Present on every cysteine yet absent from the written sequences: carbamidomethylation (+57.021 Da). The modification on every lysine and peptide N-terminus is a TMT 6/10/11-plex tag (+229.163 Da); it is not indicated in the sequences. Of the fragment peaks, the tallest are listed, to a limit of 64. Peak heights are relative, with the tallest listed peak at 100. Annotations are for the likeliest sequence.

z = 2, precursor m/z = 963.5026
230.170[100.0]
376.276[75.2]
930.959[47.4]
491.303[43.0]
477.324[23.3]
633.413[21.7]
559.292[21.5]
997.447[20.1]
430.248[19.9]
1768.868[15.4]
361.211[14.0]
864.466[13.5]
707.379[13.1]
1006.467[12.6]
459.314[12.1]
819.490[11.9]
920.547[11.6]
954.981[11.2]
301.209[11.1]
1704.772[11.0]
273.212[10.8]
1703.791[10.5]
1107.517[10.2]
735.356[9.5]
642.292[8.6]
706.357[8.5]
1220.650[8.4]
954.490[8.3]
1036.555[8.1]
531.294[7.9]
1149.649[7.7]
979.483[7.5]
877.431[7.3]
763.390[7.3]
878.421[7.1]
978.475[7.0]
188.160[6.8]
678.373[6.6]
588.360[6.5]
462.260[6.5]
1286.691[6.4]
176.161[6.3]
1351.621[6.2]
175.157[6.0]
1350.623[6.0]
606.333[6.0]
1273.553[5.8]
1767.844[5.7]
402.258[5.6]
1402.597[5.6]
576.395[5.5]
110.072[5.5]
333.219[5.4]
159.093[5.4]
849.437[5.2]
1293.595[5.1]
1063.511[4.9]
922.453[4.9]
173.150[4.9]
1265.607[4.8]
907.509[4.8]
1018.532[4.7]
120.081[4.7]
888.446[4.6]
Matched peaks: [(230.170, "cleaved tag"), (376.276, "y1"), (477.324, "y2"), (633.413, "y4"), (559.292, "b3"), (430.248, "b2"), (1006.467, "b7"), (459.314, "y2-H2O"), (819.490, "y5"), (920.547, "y6"), (954.981, "p-NH3(2+)"), (301.209, "b1"), (273.212, "a1"), (1107.517, "b8"), (706.357, "b4"), (1220.650, "y9"), (954.490, "p-H2O(2+)"), (531.294, "a3"), (979.483, "a7 isotope"), (877.431, "b6"), (763.390, "b5"), (978.475, "a7"), (1351.621, "b10 isotope"), (1350.623, "b10"), (402.258, "a2"), (576.395, "y3"), (159.093, "imm(W)"), (849.437, "a6"), (1293.595, "b9"), (1265.607, "a9"), (120.081, "imm(F)")]
Interpretation: AEEFGNETWGVTK
Posterior probability: 99%
Modifications: only the fixed ones; Bond coverage: 12 of 12; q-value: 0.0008; Organism: Homo sapiens; Observed mass: 1924.991 Da; Termini: one end was not made by the enzyme; Order taken from the database: none

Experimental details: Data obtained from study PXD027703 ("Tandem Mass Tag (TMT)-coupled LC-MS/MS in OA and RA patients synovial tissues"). Biological source: Homo sapiens. The sample: run type: fraction series; material: synovial tissue; mixed groups: rheumatoid arthritis pools and osteoarthritis pools; extract: high pH reversed-phase peptide fraction. Proteolysis was carried out with trypsin. The fragmentation method was HCD, and the measurements were made on Q Exactive.